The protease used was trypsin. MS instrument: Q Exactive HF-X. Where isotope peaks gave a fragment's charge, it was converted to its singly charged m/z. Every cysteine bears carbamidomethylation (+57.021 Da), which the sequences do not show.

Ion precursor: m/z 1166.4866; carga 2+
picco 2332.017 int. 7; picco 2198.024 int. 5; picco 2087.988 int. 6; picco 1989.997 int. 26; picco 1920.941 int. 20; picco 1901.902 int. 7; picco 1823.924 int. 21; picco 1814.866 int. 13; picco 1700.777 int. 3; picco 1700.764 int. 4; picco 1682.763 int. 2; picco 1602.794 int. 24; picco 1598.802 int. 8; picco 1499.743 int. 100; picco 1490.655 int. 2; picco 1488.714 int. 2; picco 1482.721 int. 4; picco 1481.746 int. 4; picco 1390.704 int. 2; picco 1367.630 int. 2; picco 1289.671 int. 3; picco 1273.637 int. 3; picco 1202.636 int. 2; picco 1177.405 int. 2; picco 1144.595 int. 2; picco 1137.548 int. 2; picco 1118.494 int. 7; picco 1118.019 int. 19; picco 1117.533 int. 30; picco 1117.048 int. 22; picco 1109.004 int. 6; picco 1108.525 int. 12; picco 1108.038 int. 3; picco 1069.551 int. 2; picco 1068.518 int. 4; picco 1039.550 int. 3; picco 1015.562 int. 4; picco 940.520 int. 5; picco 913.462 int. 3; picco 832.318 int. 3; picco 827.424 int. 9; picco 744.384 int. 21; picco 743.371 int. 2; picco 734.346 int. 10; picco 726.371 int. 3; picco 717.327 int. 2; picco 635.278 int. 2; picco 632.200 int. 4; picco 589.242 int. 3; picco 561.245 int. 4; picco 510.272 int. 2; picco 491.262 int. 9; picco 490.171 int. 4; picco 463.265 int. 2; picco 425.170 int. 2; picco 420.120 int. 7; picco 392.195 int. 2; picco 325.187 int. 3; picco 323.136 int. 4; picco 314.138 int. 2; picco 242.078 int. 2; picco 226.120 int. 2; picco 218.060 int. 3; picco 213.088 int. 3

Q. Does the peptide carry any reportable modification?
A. Yes, the peptide is modified: phosphorylation on T14 and a SILAC label on K20.

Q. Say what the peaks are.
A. 510.27 y4 | 744.38 y6 +PH | 1137.55 y9 +VLT(+79.97) | 1700.78 y14 | 218.06 b2 +GC | 420.12 b4 +DS | 632.20 b6 +PD | 392.20 y3-NH3 | 726.37 y6-H2O | 827.42 y7-H3PO4 | 1202.64 y10-H3PO4 | 1289.67 y11-H3PO4 | 1602.79 y14-H3PO4 | 1682.76 y14-H2O | 1814.87 y16-H3PO4 | 1901.90 y17-H3PO4 | 1177.41 b11-H2O | 314.14 internal PDT | 425.17 internal PDPD

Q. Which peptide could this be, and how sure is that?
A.
* GCDSPDPDTSYVLT(+79.97)PHTEEK(+4.03) - 99%

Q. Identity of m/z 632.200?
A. The ion b6 gives the peak at m/z 632.200; it corresponds to the first 6 residues (GCDSPD), charge 1+.

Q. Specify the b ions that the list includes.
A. b2, b4 and b6.

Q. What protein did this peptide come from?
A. Myocyte-specific enhancer factor 2A (MEF2A, Q02078), residues 95 to 114.

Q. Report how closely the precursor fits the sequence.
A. The theoretical value, m/z 1166.4849, yields a relative error of +1.5 ppm.